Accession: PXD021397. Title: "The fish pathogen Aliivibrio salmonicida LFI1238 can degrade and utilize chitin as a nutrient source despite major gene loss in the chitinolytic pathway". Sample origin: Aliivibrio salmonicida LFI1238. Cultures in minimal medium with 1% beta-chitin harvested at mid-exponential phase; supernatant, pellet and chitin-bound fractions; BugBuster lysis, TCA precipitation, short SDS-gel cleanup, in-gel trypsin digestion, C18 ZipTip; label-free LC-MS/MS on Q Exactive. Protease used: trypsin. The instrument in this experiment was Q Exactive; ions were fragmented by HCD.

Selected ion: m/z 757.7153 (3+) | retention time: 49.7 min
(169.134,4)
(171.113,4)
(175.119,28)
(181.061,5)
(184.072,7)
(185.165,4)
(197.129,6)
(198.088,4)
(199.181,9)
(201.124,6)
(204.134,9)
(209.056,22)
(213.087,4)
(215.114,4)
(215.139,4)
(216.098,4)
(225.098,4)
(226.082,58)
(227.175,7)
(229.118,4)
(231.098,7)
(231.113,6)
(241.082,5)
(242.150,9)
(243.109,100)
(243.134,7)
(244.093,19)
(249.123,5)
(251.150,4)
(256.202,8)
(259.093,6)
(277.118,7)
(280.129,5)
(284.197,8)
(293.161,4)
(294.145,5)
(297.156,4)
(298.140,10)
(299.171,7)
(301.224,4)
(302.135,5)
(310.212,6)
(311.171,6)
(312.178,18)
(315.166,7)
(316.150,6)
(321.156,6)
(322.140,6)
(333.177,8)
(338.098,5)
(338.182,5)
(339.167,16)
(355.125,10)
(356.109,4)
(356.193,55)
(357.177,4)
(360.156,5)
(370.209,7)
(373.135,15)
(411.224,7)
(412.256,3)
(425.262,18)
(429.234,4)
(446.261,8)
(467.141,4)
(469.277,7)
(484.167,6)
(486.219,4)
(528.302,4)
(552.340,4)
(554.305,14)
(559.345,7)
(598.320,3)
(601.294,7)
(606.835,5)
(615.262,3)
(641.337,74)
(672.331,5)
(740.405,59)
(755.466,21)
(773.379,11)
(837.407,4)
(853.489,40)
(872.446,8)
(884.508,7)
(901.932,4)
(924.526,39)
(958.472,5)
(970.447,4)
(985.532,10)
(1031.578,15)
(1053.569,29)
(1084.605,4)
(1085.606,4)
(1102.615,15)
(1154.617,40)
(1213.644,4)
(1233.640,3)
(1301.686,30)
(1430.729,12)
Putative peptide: NQLLENEEFTEALVSELHR, high
PTMs: none; Chemical formula: C98H155N27O35; Matched intensity: 70%; Bonds covered: 16 of 18; Protein match: Nucleoid-associated protein VSAL_I1059 (VSAL_I1059, B6EIV0); Location: 27-45; Species: Aliivibrio salmonicida; Order not shown by the fragments: N1-Q2, N6-E7
What each peak is:
175.119 → y1
312.178 → y2
425.262 → y3
554.305 → y4
641.337 → y5
740.405 → y6
853.489 → y7
924.526 → y8
1053.569 → y9
1154.617 → y10
1301.686 → y11
1430.729 → y12
837.407 → y14^2+
901.932 → y15^2+
958.472 → y16^2+
243.109 → b2
356.193 → b3
469.277 → b4
598.320 → b5
970.447 → b8
225.098 → b2-H2O
226.082 → b2-NH3
338.182 → b3-H2O
339.167 → b3-NH3
215.114 → a2
199.181 → internal-LL-CO
213.087 → internal-TE-H2O
215.139 → internal-LE-CO
216.098 → internal-EN-CO
227.175 → internal-LL
231.098 → internal-TE
231.113 → internal-FT-H2O
241.082 → internal-EE-H2O
242.150 → internal-QL
243.134 → internal-LE
244.093 → internal-EN
249.123 → internal-FT
251.150 → internal-LH
259.093 → internal-EE
277.118 → internal-EF
298.140 → internal-VSE-H2O
302.135 → internal-TEA
316.150 → internal-VSE
355.125 → internal-ENE-H2O
357.177 → internal-LEN
373.135 → internal-ENE
429.234 → internal-LVSE
486.219 → internal-LENE
Apparently also in the isolation window: LGIQAFEPVLIEGK, charge 2, m/z 757.44; its peaks: b2 171.113, y2 204.134, b3 284.197, y3 333.177, b4 412.256, y4 446.261, y5 559.345, y7 755.466, y8 884.508, y9 1031.578, y10 1102.615